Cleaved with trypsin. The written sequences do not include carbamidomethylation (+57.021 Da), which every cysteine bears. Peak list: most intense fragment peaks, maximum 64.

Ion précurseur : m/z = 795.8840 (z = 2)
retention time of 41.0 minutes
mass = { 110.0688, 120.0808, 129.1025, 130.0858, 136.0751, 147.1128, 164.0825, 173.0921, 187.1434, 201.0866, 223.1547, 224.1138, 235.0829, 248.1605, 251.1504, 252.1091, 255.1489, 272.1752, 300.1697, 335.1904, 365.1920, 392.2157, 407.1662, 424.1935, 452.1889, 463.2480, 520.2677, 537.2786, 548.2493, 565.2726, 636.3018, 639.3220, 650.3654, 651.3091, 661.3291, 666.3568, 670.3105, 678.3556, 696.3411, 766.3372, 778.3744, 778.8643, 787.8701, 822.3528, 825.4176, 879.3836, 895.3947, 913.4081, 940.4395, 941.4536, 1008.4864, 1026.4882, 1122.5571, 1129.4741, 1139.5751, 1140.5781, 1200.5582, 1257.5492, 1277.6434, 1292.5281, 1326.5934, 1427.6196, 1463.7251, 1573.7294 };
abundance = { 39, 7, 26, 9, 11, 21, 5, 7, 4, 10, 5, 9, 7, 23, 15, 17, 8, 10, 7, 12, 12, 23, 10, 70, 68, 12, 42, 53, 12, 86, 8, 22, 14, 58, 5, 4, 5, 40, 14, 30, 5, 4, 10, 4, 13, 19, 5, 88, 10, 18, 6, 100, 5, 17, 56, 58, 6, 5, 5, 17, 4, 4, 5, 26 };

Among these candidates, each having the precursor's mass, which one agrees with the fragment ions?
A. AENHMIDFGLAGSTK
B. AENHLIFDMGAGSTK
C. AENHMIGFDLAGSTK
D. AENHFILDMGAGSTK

AENHLIFDMGAGSTK, labeled B. For the b and y ions, the match counts are 8 for A, 17 for B, 8 for C and 13 for D.

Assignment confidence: 99%
Peak annotations:
H immonium 110.07
F immonium 120.08
y1-H2O 129.10
y1-NH3 130.09
y1 147.11
a2 173.09
b2 201.09
internal HL-CO 223.15
internal NH-CO 224.11
y2 248.16
internal HL 251.15
internal NH 252.11
y3 335.19
internal NHL 365.19
y4 392.22
a4 424.19
b4 452.19
y5 463.25
y6 520.27
a5 537.28
b5-NH3 548.25
b5 565.27
a6 650.37
y7 651.31
b6-NH3 661.33
b6 678.36
y8 766.34
b7 825.42
y9-H2O 895.39
y9 913.41
b8 940.44
y10-H2O 1008.49
y10 1026.49
y11-NH3 1122.56
y11 1139.58
y11 13C 1140.58
b13-NH3 1326.59
b14-NH3 1427.62